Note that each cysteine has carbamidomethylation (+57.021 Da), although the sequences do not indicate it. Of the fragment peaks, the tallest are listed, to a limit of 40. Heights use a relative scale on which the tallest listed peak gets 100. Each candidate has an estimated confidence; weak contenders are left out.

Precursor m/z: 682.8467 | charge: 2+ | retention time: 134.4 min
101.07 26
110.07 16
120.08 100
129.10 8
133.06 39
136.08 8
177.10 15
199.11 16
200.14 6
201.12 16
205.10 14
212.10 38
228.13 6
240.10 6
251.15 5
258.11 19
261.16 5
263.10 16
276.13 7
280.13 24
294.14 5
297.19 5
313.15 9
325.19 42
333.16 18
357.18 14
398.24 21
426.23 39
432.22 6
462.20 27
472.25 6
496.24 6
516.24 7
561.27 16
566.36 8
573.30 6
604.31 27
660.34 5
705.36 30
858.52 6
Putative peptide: GFQEVVTPNIFN (very strong, 99%)
PTMs: none
Formula: C63H93N15O19
Monoisotopic mass: 1363.6772 Da
Error: +1.2 ppm
Explained intensity: 85%
Cleavages seen: 8 of 11
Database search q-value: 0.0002
Peptide ends: one end was not made by the enzyme
Peak assignments:
| m/z | ion |
|---|---|
| 133.06 | y1 |
| 280.13 | y2 |
| 604.31 | y5 |
| 705.36 | y6 |
| 205.10 | b2 |
| 333.16 | b3 |
| 462.20 | b4 |
| 561.27 | b5 |
| 660.34 | b6 |
| 263.10 | y2-NH3 |
| 177.10 | a2 |
| 199.11 | internal TP |
| 200.14 | internal NI-CO |
| 201.12 | internal VT |
| 212.10 | internal PN |
| 228.13 | internal NI |
| 240.10 | internal QE-H2O |
| 258.11 | internal QE |
| 261.16 | internal IF |
| 276.13 | internal FQ |
| 313.15 | internal TPN |
| 325.19 | internal PNI |
| 357.18 | internal QEV |
| 426.23 | internal TPNI |
| 472.25 | internal PNIF |
| 101.07 | Q immonium |
| 120.08 | F immonium |

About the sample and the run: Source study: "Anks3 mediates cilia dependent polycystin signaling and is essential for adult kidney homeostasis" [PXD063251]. The sample was prepared from Mus musculus. Sample conditions: strain: Pkd1 flox/flox; Pax8rtTA; TetOCre; material: primary kidney cell culture; extract: anti-Anks3 immunoprecipitate, 75 kDa gel band. Peptides were produced with trypsin as the protease. Spectrometer: Q Exactive Plus.